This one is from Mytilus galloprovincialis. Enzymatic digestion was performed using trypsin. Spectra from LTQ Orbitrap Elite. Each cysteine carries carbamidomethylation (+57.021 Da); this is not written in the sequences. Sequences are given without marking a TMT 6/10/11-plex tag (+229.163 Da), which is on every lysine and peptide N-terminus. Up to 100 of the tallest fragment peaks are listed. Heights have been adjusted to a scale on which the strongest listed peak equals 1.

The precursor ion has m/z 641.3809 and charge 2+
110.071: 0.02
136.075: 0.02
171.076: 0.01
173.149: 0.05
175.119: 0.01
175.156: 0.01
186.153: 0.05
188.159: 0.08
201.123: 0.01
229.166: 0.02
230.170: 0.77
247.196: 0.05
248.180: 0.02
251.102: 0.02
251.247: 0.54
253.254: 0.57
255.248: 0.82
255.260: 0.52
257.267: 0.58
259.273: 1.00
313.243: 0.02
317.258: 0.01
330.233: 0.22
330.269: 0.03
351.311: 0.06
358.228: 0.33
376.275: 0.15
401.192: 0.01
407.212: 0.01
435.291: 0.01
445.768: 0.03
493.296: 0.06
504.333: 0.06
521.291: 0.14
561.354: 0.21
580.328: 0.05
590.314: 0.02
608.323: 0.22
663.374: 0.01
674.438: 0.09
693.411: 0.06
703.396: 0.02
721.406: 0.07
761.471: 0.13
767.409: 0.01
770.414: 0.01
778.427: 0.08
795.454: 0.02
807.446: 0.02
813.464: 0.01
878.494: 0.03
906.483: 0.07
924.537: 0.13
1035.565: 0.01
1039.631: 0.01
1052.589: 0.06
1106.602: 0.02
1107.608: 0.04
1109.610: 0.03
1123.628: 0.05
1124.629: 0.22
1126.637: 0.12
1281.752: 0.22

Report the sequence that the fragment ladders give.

The precursor ion at m/z 641.3809 carries charge 2+, so its neutral mass is 1280.747 Da.

y series, read from the C-terminus, starting from water plus a proton (19.018):
y1 376.275: +357.257 = K(+229.16)
y2 504.333: +128.058 = Q
y3 561.354: +57.021 = G
y4 674.438: +113.084 = L/I
y5 761.471: +87.033 = S
y6 924.537: +163.066 = Y
From the end of the y ladder to the whole peptide (MH+): 357.22 = Q with the terminal +229.16

b ions, from the N-terminus, starting at a proton (1.007):
b1 358.228: +357.221 = Q with the terminal +229.16
b2 521.291: +163.063 = Y
b3 608.323: +87.032 = S
b4 721.406: +113.083 = L/I
b5 778.427: +57.021 = G
b6 906.483: +128.056 = Q
Delta mass, final b ion to full peptide (MH+ minus water): 357.26 = K(+229.16)

The peptide comes out as QYSLGQK, calculated mass 1280.749 Da. These steps cannot tell L from I.

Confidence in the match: confident, 99%
Peaks accounted for:
376.275 y1
504.333 y2
561.354 y3
674.438 y4
761.471 y5
924.537 y6
358.228 b1
521.291 b2
608.323 b3
721.406 b4
778.427 b5
906.483 b6
590.314 b3-H2O
703.396 b4-H2O
330.233 a1
493.296 a2
580.328 a3
693.411 a4
878.494 a6
1281.752 prec
136.075 Imm-Y
230.170 tag ion